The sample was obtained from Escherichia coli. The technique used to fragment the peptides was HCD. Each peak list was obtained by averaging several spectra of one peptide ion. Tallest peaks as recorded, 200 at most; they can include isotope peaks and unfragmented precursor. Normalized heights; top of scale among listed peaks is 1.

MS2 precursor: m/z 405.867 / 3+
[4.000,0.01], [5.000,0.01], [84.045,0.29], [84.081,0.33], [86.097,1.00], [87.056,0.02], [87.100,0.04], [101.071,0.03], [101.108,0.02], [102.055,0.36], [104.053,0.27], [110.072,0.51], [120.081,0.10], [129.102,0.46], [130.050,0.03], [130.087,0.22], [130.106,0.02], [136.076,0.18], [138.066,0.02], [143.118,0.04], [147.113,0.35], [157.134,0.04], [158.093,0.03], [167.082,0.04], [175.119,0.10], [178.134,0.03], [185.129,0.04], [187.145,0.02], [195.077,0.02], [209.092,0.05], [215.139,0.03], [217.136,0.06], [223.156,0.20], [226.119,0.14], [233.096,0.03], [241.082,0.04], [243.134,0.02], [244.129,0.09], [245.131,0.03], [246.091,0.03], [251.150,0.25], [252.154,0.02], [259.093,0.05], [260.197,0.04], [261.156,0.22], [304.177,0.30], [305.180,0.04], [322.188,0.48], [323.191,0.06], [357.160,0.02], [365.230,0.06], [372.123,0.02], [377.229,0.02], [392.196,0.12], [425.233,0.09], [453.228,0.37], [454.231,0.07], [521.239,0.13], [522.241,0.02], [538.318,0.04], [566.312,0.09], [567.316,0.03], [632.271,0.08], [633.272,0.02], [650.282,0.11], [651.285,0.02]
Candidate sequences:
#1 HIAMLEEMNK: 99%
Bonds covered: 8 of 9 | Source protein: sn-glycerol-3-phosphate-binding periplasmic protein UgpB (ugpB, P0AG80) | Residues: 233-242
Assigned peaks:
* 84.045 = Imm-E-H2O
* 84.081 = Imm-K-NH3
* 86.097 = Imm-L/I
* 87.056 = Imm-N
* 87.100 = Imm-L/I 13C
* 101.108 = Imm-K
* 102.055 = Imm-E
* 104.053 = Imm-M
* 110.072 = Imm-H
* 129.102 = y1-H2O
* 130.087 = y1-NH3
* 130.106 = y1-H2O 13C
* 147.113 = y1
* 157.134 = int. IA-CO
* 185.129 = int. IA
* 215.139 = int. LE-CO
* 217.136 = int. ML-CO
* 223.156 = a2
* 241.082 = int. EE-H2O
* 243.134 = int. LE
* 244.129 = y2-NH3
* 245.131 = int. ML
* 246.091 = int. MN
* 251.150 = b2
* 252.154 = b2 13C
* 259.093 = int. EE
* 261.156 = y2
* 304.177 = b3-H2O
* 305.180 = b3-H2O 13C
* 322.188 = b3
* 323.191 = b3 13C
* 392.196 = y3
* 425.233 = a4
* 453.228 = b4
* 454.231 = b4 13C
* 521.239 = y4
* 522.241 = y4 13C
* 538.318 = a5
* 566.312 = b5
* 567.316 = b5 13C
* 632.271 = y5-H2O
* 633.272 = y5-H2O 13C
* 650.282 = y5
* 651.285 = y5 13C